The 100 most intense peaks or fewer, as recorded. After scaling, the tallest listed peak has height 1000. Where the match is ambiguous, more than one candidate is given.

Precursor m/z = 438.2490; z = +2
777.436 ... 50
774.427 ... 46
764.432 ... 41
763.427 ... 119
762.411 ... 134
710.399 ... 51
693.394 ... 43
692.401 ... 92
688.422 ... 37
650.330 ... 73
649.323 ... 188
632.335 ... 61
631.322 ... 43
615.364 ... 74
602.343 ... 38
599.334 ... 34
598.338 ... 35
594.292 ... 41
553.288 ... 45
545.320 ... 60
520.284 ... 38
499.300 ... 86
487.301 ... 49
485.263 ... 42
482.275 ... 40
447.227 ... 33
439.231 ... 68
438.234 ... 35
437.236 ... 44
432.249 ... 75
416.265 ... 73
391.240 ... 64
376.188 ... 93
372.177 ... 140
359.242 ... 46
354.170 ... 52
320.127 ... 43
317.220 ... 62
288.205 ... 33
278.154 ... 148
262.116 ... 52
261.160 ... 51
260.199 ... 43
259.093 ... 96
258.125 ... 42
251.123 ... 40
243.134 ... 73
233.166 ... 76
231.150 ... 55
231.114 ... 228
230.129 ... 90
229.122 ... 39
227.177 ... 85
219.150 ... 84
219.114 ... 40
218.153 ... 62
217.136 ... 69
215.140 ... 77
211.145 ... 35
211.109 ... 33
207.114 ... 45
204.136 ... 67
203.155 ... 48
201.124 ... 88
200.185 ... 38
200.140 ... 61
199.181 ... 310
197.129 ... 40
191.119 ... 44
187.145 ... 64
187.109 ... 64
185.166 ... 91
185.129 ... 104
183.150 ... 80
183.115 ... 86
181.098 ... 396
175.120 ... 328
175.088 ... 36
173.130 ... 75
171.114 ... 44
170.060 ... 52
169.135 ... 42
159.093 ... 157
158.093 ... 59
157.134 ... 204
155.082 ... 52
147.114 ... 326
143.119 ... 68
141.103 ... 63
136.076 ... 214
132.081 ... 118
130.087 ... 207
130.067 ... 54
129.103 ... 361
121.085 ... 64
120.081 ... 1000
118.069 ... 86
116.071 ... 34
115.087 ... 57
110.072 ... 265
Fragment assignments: [(147.114, "y1"), (278.154, "y2"), (391.240, "y3"), (520.284, "y4"), (649.323, "y5"), (762.411, "y6"), (227.177, "b2"), (485.263, "b4"), (598.338, "b5"), (129.103, "y1-H2O"), (130.087, "y1-NH3"), (631.322, "y5-H2O"), (199.181, "a2"), (200.185, "a2 M+1"), (650.330, "y5 M+1")]
Possible peptides: {"LLEELMK": "90%", "IIEELMK": "5%"}
Mass alone cannot separate the I and L versions.
Modifications: none
Chemical formula: C39H70N8O12S
Calculated monoisotopic mass: 874.4834 Da
Precursor error: +0.1 ppm
Bonds covered: 6 of 6
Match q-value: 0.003

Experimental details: Digestion was done with trypsin. Tandem mass spectra were obtained by HCD.